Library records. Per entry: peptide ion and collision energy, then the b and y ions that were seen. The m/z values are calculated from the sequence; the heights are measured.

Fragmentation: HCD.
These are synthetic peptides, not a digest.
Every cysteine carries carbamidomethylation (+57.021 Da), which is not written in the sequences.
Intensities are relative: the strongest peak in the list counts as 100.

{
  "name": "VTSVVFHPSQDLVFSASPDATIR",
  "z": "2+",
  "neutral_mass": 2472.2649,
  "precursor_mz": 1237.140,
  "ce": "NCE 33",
  "x": [175.119,201.123,288.155,387.224,460.288,486.292,672.367,759.400,770.420,917.469,1064.537,1276.690,1391.717,1606.807,1703.860,1987.987],
  "intensity": [43.2,20.9,14.8,59.9,85.8,15.6,31.5,24.9,45.0,18.5,51.5,25.0,16.0,17.4,100.0,19.3],
  "assignment": ["y1","b2","b3","b4","y4","b5","y6","y7","b7","y9","y10","y12","y13","y15","y16","y18"]
}

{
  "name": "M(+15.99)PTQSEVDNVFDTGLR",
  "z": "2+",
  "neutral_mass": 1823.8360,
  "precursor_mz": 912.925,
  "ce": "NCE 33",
  "x": [175.119,245.095,288.203,345.224,346.143,446.272,474.202,561.234,561.299,690.276,708.367,807.436,839.408,921.479,1036.506,1135.574,1264.617,1351.649,1479.707,1580.755,1677.808],
  "intensity": [25.8,38.5,2.8,10.2,9.3,77.8,6.1,4.2,17.6,3.7,44.0,17.9,10.1,48.4,84.9,61.0,38.8,100.0,28.2,23.4,7.1],
  "assignment": ["y1","b2","y2","y3","b3","y4","b4","b5","y5","b6","y6","y7","y15^2+","y8","y9","y10","y11","y12","y13","y14","y15"]
}

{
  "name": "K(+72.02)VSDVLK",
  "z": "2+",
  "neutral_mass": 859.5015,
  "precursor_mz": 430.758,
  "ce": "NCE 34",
  "x": [147.113,260.197,300.192,330.700,359.265,387.224,502.251,561.324,660.393],
  "intensity": [100.0,75.1,19.0,25.8,10.9,7.7,8.1,28.4,26.2],
  "assignment": ["y1","y2","b2","y6^2+","y3","b3","b4","y5","y6"]
}

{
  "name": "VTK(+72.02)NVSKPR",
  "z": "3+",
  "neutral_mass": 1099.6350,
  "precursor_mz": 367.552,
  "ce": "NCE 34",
  "x": [175.119,201.123,258.145,272.172,400.267,450.767,487.299,501.291,586.367,700.410,900.526],
  "intensity": [23.8,3.6,5.4,47.0,10.4,10.1,57.3,7.9,40.1,100.0,5.1],
  "assignment": ["y1","b2","b4^2+","y2","y3","y7^2+","y4","y8^2+","y5","y6","y7"]
}

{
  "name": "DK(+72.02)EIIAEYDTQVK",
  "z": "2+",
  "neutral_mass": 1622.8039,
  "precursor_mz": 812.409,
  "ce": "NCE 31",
  "x": [147.113,246.181,316.150,374.240,436.224,445.193,475.287,558.277,590.314,590.316,739.357,753.378,754.896,871.441,882.420,953.457,1034.504,1066.542,1250.579,1308.668,1477.706],
  "intensity": [49.5,4.7,79.0,5.3,0.7,100.0,23.7,20.8,5.0,5.0,2.8,16.4,2.6,0.5,9.1,22.4,1.5,18.1,1.4,1.2,1.3],
  "assignment": ["y1","y2","b2","y3","b7^2+","b3","y4","b4","y5","y10^2+","b12^2+","y6","y12^2+","b7","y7","y8","b8","y9","b10","y11","b12"]
}

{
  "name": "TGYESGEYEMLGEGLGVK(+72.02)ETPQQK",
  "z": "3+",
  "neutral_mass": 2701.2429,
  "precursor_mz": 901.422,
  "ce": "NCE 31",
  "x": [138.089,147.113,159.076,202.119,275.171,322.140,365.690,403.230,451.182,465.748,500.283,515.282,538.214,543.793,595.236,600.335,601.330,693.367,721.878,724.278,730.373,778.420,887.342,930.489,1016.384,1029.557,1086.579,1147.425,1191.062,1199.663,1256.684,1260.509,1272.594,1278.576,1317.530,1385.727,1442.749,1446.573,1503.594,1555.833,1673.700],
  "intensity": [0.7,18.1,5.5,2.7,15.4,8.0,1.0,8.4,8.1,12.5,100.0,9.2,5.9,4.3,3.1,4.9,35.5,0.9,0.3,12.6,31.2,1.3,6.2,42.6,11.9,10.0,43.7,9.7,0.2,1.9,10.1,7.6,0.7,0.2,3.1,1.5,6.6,2.0,4.0,0.7,1.0],
  "assignment": ["y2^2+","y1","b2","y3^2+","y2","b3","y6^2+","y3","b4","y7^2+","y4","y8^2+","b5","y9^2+","b6","y10^2+","y5","y12^2+","y13^2+","b7","y6","y14^2+","b8","y7","b9","y8","y9","b10","y21^2+","y10","y11","b11","y22^2+","b23^2+","b12","y12","y13","b13","b14","y14","b16"]
}

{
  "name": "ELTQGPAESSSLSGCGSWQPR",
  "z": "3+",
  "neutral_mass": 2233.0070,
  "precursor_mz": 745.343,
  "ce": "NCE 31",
  "x": [175.119,243.134,272.172,337.174,344.182,400.230,445.701,529.262,574.269,586.310,673.342,697.352,730.363,890.394,947.415,996.447,1034.447,1147.531,1234.563,1287.606],
  "intensity": [19.0,4.6,100.0,0.7,2.3,5.3,1.5,1.9,0.2,7.9,0.5,1.3,10.1,6.1,6.3,1.8,6.8,1.9,3.0,1.6],
  "assignment": ["y1","b2","y2","y5^2+","b3","y3","y7^2+","b5","y10^2+","y4","y5","b7","y6","y7","y8","y19^2+","y9","y10","y11","b13"]
}

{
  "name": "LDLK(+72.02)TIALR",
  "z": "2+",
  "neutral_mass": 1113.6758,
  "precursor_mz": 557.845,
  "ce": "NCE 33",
  "x": [175.119,229.118,288.203,342.202,359.240,387.248,443.790,472.324,542.318,573.372,643.366,773.488,886.572,1001.599],
  "intensity": [15.3,22.2,5.6,1.7,14.5,6.8,9.2,20.5,1.4,100.0,0.9,58.0,35.2,31.9],
  "assignment": ["y1","b2","y2","b3","y3","y6^2+","y7^2+","y4","b4","y5","b5","y6","y7","y8"]
}

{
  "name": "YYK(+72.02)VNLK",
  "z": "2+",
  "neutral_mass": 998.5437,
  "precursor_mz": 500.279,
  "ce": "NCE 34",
  "x": [147.113,260.197,327.134,337.216,374.240,418.747,473.308,527.250,626.318,673.424,740.361,836.488],
  "intensity": [22.0,13.4,4.8,1.8,41.1,10.4,45.3,14.1,1.2,100.0,0.6,58.3],
  "assignment": ["y1","y2","b2","y5^2+","y3","y6^2+","y4","b3","b4","y5","b5","y6"]
}

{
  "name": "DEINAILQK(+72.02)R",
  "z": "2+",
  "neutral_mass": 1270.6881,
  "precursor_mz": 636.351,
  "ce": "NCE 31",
  "x": [175.119,245.077,358.161,375.235,457.775,472.204,503.294,543.241,616.378,656.325,729.462,769.409,800.499,897.468,914.542,1027.626],
  "intensity": [45.5,100.0,21.1,19.6,0.8,6.0,34.7,24.9,89.6,3.6,56.2,0.7,35.9,0.2,48.7,5.2],
  "assignment": ["y1","b2","b3","y2","y7^2+","b4","y3","b5","y4","b6","y5","b7","y6","b8","y7","y8"]
}

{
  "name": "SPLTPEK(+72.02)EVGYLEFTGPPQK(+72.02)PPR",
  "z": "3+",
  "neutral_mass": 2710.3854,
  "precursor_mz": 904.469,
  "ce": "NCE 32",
  "x": [175.119,185.092,272.172,298.176,369.224,397.730,399.224,446.256,474.767,477.743,496.277,525.291,555.787,569.341,598.825,637.319,663.346,693.861,794.452,825.435,831.917,879.465,882.441,891.505,948.526,954.478,1049.574,1053.546,1110.568,1196.642,1220.618,1273.631,1312.684,1325.685,1386.715,1438.769,1515.758,1601.832],
  "intensity": [50.2,11.4,10.6,18.7,89.0,40.6,27.5,93.6,14.9,1.4,3.0,7.1,7.0,24.0,10.2,8.2,2.0,8.9,48.2,5.1,5.8,6.2,1.5,100.0,83.1,13.0,25.5,8.7,27.6,17.3,1.0,7.8,3.6,12.4,2.8,5.8,2.2,3.2],
  "assignment": ["y1","b2","y2","b3","y3","y6^2+","b4","y7^2+","y8^2+","b8^2+","b5","y9^2+","b10^2+","y4","y10^2+","b11^2+","y11^2+","b12^2+","y6","b7","b14^2+","y15^2+","b15^2+","y7","y8","b8","y9","b9","b10","y10","b21^2+","b11","y22^2+","y11","b12","y12","b13","y13"]
}

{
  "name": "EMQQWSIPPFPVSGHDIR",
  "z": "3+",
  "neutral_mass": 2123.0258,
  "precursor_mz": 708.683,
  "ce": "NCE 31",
  "x": [175.119,288.203,389.149,403.230,440.735,514.270,562.796,597.310,611.322,684.342,783.411,790.319,804.420,880.464,903.403,932.479,1124.585,1221.637],
  "intensity": [68.7,95.2,13.6,27.1,27.0,13.4,19.5,11.8,100.0,18.8,20.2,2.9,3.0,68.8,2.0,11.2,21.8,24.3],
  "assignment": ["y1","y2","b3","y3","y8^2+","y9^2+","y10^2+","y5","y11^2+","y6","y7","b6","y14^2+","y8","b7","y16^2+","y10","y11"]
}

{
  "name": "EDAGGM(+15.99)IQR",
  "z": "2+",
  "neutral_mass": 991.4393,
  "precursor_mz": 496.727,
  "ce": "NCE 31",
  "x": [175.119,245.077,282.152,303.178,310.663,316.114,339.174,373.135,374.692,416.262,432.206,563.297,577.192,620.318,677.340,690.276,748.377,863.404],
  "intensity": [100.0,40.7,7.5,65.6,4.8,1.4,29.6,1.2,11.2,56.2,50.7,31.9,0.4,43.2,72.0,2.2,34.4,13.3],
  "assignment": ["y1","b2","y4^2+","y2","y5^2+","b3","y6^2+","b4","y7^2+","y3","y8^2+","y4","b6","y5","y6","b7","y7","y8"]
}